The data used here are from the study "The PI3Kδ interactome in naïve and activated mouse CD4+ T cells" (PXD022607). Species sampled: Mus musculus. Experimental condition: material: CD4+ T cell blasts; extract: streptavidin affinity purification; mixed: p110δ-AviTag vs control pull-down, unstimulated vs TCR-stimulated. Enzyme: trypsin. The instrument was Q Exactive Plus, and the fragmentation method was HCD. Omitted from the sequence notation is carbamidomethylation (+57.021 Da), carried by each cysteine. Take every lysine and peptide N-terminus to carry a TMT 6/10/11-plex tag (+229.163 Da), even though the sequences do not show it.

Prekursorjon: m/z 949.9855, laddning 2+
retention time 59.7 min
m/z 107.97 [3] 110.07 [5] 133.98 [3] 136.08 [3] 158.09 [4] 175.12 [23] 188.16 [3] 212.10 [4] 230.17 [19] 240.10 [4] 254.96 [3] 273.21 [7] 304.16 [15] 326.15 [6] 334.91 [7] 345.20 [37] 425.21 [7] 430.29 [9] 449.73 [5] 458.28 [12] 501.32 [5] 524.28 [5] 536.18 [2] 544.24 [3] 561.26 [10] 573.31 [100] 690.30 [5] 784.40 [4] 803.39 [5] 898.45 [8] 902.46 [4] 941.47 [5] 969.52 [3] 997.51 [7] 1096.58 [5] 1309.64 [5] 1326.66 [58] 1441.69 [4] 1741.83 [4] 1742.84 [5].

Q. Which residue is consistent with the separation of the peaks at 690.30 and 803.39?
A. Measured gap 113.09 versus residue mass 113.08: a match to leucine or isoleucine (L/I).

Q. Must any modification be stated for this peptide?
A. Nope.

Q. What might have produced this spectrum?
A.
  DLDPNNVVIEQEER (prob. 0.99)

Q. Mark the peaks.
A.
- 175.12: y1 +R
- 304.16: y2 +E
- 561.26: y4 +QE
- 690.30: y5 +E
- 803.39: y6 +I
- 902.46: y7 +V
- 1326.66: y11
- 1441.69: y12 +D
- 345.20: b1 +D
- 458.28: b2 +L
- 573.31: b3 +D
- 784.40: b5 +PN
- 898.45: b6 +N
- 997.51: b7 +V
- 1096.58: b8 +V
- 158.09: y1-NH3
- 544.24: y4-NH3
- 1309.64: y11-NH3
- 430.29: a2
- 969.52: a7
- 941.47: p-NH3^2
- 212.10: internal PN
- 326.15: internal PNN
- 425.21: internal PNNV
- 524.28: internal PNNVV
- 230.17: intact tag

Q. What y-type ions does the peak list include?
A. y1, y2, y4, y5, y6, y7, y11 and y12.

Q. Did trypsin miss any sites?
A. There are none.

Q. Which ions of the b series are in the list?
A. b1, b2, b3, b5, b6, b7 and b8.